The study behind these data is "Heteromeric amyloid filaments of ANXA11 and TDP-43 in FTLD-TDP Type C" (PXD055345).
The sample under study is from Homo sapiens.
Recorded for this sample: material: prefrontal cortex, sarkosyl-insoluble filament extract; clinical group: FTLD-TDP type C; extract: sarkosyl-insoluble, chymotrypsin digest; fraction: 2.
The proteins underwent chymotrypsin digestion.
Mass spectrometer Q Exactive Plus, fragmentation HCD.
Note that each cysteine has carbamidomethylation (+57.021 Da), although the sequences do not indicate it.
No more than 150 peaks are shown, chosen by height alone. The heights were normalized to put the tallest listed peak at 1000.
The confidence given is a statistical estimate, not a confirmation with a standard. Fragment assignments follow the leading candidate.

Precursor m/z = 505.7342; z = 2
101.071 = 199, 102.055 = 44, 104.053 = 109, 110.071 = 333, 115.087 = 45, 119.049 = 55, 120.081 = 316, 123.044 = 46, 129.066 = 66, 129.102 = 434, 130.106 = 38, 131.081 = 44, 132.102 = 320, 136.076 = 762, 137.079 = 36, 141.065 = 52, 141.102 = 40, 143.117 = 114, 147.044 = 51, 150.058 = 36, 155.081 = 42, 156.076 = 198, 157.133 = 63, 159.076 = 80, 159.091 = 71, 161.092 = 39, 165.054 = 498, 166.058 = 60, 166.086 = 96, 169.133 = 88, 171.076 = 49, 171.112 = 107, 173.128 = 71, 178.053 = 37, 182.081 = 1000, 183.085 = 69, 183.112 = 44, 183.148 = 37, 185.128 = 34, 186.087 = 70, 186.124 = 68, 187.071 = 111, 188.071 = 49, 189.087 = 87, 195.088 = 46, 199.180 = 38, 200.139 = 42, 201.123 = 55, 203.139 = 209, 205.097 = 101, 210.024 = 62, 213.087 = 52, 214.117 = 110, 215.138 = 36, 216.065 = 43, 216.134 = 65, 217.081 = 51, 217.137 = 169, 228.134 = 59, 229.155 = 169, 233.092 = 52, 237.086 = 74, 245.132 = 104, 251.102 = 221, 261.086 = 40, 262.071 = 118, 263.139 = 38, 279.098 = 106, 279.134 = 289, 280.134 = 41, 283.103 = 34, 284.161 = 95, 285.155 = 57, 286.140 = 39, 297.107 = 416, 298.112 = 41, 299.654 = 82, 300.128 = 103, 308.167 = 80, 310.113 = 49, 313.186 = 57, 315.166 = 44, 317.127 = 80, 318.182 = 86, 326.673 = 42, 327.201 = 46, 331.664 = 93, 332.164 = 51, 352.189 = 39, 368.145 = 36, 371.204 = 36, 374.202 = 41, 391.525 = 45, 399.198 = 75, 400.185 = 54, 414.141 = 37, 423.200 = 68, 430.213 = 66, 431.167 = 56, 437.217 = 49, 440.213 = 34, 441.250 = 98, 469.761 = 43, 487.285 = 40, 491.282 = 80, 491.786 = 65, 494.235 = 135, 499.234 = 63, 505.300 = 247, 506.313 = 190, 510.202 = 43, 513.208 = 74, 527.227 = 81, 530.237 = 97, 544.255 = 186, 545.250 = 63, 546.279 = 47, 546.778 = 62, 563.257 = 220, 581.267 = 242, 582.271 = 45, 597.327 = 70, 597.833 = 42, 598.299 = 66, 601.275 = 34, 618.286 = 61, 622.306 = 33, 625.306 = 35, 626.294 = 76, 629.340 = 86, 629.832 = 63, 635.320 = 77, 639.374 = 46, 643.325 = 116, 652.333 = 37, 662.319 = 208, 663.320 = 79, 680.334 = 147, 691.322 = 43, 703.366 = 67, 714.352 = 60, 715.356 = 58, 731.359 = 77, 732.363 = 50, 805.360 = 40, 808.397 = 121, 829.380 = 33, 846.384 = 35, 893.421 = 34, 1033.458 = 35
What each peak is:
- 101.071: Q immonium
- 104.053: M immonium
- 136.076: Y immonium
- 137.079: Y immonium isotope
- 182.081: y1
- 183.085: y1 isotope
- 217.137: a2
- 245.132: b2
- 279.098: y2-H2O
- 285.155: internal NVA
- 286.140: internal VAD
- 297.107: y2
- 298.112: y2 isotope
- 300.128: internal GQN
- 317.127: internal MGQ
- 368.145: y3
- 399.198: internal GQNV
- 400.185: internal NVAD
- 430.213: b4
- 527.227: b5-NH3
- 544.255: b5
- 581.267: y5
- 582.271: y5 isotope
- 625.306: b6-H2O
- 626.294: b6-NH3
- 643.325: b6
- 714.352: b7
- 829.380: b8
Peptide matches:
1. IMGQNVADY - 99%
Modifications: none
Monoisotopic mass: 1009.4539 Da
Bonds covered: 6 of 8
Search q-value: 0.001
From protein: Large ribosomal subunit protein uL18 (RPL5, P46777)
Location: 199-207
Organism: Homo sapiens
Residues whose order the peaks leave open: I1-M2, G3-Q4